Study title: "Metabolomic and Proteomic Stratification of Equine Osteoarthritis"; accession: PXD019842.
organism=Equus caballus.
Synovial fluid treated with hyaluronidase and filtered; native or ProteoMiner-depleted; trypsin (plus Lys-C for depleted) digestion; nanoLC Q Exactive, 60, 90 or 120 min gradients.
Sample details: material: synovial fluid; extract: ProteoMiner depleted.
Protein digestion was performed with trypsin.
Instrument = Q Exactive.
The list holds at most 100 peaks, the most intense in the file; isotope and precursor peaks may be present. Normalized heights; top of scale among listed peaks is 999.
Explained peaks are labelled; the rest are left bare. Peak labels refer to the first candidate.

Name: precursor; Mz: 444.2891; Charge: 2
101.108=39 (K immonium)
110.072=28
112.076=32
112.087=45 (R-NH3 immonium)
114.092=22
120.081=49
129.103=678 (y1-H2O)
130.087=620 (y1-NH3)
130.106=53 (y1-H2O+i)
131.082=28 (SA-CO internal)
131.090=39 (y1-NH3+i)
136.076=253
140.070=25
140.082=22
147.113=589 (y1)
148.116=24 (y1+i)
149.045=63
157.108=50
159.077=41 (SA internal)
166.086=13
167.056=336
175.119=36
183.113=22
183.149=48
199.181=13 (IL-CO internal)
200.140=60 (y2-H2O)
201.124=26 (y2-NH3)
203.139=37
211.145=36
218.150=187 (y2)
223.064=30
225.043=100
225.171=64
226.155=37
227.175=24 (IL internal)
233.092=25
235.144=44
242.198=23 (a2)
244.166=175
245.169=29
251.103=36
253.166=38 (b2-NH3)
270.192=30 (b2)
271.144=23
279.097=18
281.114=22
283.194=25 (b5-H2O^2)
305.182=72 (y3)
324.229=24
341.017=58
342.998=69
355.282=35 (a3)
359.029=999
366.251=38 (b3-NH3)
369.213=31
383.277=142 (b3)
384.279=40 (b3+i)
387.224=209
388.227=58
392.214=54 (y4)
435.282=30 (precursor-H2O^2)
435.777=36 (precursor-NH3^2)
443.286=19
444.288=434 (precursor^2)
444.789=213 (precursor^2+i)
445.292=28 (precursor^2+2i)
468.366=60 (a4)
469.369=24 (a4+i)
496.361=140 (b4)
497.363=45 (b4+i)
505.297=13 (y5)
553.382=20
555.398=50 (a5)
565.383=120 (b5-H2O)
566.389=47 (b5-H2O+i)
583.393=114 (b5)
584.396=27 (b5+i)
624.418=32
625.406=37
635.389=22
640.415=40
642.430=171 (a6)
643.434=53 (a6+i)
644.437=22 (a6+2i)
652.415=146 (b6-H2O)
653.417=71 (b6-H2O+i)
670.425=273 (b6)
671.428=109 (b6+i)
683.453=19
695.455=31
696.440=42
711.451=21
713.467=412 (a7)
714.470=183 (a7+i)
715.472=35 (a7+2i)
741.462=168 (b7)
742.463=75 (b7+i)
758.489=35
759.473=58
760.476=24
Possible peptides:
* RILLSSAK - 0.99
Cleavages seen: 6 of 7 | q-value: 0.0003 | Measured neutral mass: 886.564 Da | Termini: one end was not made by the enzyme